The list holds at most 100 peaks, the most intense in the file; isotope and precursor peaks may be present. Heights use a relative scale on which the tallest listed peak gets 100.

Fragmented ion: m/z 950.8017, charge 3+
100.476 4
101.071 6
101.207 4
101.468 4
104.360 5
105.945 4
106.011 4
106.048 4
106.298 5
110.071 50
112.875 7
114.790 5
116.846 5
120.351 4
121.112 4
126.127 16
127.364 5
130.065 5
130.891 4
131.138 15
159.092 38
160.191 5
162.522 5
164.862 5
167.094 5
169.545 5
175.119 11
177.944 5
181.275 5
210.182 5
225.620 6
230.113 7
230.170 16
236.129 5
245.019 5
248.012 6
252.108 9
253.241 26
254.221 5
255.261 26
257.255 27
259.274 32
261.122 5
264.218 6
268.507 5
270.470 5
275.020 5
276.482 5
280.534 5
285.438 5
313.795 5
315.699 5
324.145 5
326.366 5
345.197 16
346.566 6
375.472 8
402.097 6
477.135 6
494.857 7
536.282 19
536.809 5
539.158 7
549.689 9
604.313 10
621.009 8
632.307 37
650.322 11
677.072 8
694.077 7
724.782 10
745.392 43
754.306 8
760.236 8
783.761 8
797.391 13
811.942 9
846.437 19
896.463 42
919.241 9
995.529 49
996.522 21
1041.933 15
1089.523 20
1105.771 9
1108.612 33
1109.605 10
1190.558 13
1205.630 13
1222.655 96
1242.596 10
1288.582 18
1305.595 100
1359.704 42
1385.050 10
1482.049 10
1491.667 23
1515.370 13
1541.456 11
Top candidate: [TMT6plex]-DTGEITQDTDWHNIVVFNPYTR (prob. 99%)
Modified residues: a TMT 6/10/11-plex tag on the N-terminus
Calculated mass: 2849.3823 Da
Matched intensity: 59%
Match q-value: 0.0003
Protein match: Single-stranded DNA-binding protein (MGAL_10B085049, A0A8B6HJ84)
Residues: 72-93
Organism: Mytilus galloprovincialis
Observed mass: 2849.383 Da
Order taken from the database: T2-E4, Q7-D8, T9-D10, P19-T21
Peak annotations: 101.071 [imm. Q], 110.071 [imm. H], 126.127 [tag reporter], 131.138 [tag reporter], 159.092 [imm. W], 175.119 [y_1], 230.113 [internal-TQ], 230.170 [whole tag], 252.108 [internal-HN], 261.122 [internal-PY], 324.145 [internal-WH], 345.197 [b_1], 536.282 [y_4], 604.313 [a_4], 632.307 [b_4], 650.322 [y_5], 745.392 [b_5], 797.391 [y_6], 846.437 [b_6], 896.463 [y_7], 995.529 [y_8], 1089.523 [b_8], 1108.612 [y_9], 1205.630 [y_10-NH3], 1222.655 [y_10], 1288.582 [b_10-NH3], 1305.595 [b_10], 1359.704 [y_11], 1491.667 [b_11]

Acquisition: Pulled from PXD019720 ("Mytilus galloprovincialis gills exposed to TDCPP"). Sample organism: Mytilus galloprovincialis. The sample: run type: fraction series; material: gills; mixed conditions: control, solvent control (acetone) and TDCPP 10 µg/L at 7 and 28 days; extract: high pH reversed-phase peptide fraction; fraction: fraction 4. Peptides were produced with trypsin as the protease. Recorded on LTQ Orbitrap Elite.